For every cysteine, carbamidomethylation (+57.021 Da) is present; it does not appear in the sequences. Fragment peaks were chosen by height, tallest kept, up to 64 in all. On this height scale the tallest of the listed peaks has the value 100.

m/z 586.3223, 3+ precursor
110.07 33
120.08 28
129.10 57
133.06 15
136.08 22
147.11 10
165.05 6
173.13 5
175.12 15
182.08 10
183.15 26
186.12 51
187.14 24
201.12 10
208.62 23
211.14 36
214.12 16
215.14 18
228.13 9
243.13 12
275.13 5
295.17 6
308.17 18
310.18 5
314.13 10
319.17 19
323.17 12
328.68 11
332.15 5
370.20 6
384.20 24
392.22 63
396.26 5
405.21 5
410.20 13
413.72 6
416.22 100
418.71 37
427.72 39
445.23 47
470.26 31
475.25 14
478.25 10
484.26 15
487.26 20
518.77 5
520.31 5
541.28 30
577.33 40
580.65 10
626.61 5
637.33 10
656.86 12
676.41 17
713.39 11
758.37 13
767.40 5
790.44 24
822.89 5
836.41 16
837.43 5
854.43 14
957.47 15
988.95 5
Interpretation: LGHHPPQSLNVGKPLY
Estimated probability: 0.99
Theoretical neutral mass: 1755.9420 Da | Precursor error: +1.7 ppm | Matched intensity: 58% | Bonds covered: 10 of 15 | Species: Homo sapiens | Residues the ladder does not order: L1-H3, P5-Q7, P14-L15
Assignments: 110.07 (Imm-H) | 136.08 (Imm-Y) | 173.13 (internal SL-CO) | 182.08 (y1) | 183.15 (internal PL-CO) | 186.12 (internal GK) | 201.12 (internal SL) | 211.14 (internal PL) | 214.12 (internal NV) | 228.13 (internal LN) | 275.13 (internal HH) | 308.17 (b3) | 323.17 (internal PPQ) | 332.15 (internal GHH) | 384.20 (b7^2+) | 392.22 (y3) | 396.26 (internal GKPL) | 410.20 (internal PPQS) | 418.71 (b8-H2O^2+) | 427.72 (b8^2+) | 445.23 (b4) | 475.25 (b9-H2O^2+) | 484.26 (b9^2+) | 520.31 (y4) | 541.28 (b10^2+) | 577.33 (y5) | 580.65 (precursor-NH3^3+) | 637.33 (internal PPQSLN) | 656.86 (y12^2+) | 676.41 (y6) | 767.40 (b7) | 790.44 (y7) | 836.41 (b8-H2O) | 854.43 (b8)

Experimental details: Species: Homo sapiens. Fragmentation technique: HCD.